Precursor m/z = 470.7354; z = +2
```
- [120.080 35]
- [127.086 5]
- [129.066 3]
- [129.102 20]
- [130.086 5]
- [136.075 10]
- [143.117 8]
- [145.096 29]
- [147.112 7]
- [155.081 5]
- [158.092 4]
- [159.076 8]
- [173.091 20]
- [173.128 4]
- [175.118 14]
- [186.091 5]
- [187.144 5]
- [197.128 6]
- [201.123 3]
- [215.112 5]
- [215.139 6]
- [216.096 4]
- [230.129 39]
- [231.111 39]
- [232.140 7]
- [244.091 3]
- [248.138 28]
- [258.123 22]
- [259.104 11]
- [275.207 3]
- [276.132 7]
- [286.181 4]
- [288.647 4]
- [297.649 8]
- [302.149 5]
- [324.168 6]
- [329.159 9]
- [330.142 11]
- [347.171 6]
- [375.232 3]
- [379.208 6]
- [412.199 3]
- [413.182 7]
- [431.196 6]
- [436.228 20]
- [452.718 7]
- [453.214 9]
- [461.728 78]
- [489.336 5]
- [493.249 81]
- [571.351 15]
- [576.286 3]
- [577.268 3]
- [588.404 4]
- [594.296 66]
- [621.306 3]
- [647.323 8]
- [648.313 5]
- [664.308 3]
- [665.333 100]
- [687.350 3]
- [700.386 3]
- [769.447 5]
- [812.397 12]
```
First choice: QFATGGFGR
Confidence: very high
Calculated monoisotopic mass: 939.4563 Da
Precursor error: -0.0 ppm
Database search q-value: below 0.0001
Protein's organism: Caenorhabditis elegans
Observed mass: 939.456 Da
Residues whose order the peaks leave open: none
What each peak is: imm. F 120.080; AT-CO internal 145.096; AT-H2O internal 155.081; y1-NH3 158.092; TG internal 159.076; AT internal 173.091; y1 175.118; y2-NH3 215.112; TGG internal 216.096; y2 232.140; a2 248.138; b2-H2O 258.123; b2-NH3 259.104; b2 276.132; y6-H2O++ 288.647; y6++ 297.649; y7-H2O++ 324.168; b3-H2O 329.159; b3-NH3 330.142; b3 347.171; y3 379.208; b4-NH3 431.196; y4 436.228; precursor-H2O++ 461.728; y5 493.249; y6-H2O 576.286; y6-NH3 577.268; y6 594.296; y7-H2O 647.323; y7-NH3 648.313; y7 665.333; y8 812.397

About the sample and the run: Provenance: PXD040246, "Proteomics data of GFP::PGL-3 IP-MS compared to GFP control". Source species: Caenorhabditis elegans. Sample conditions: material: embryos; treatment: heat stress (26 °C); extract: GFP-Trap immunoprecipitation. Protease used: trypsin. Spectra were acquired by HCD fragmentation; the instrument was Orbitrap Exploris 480.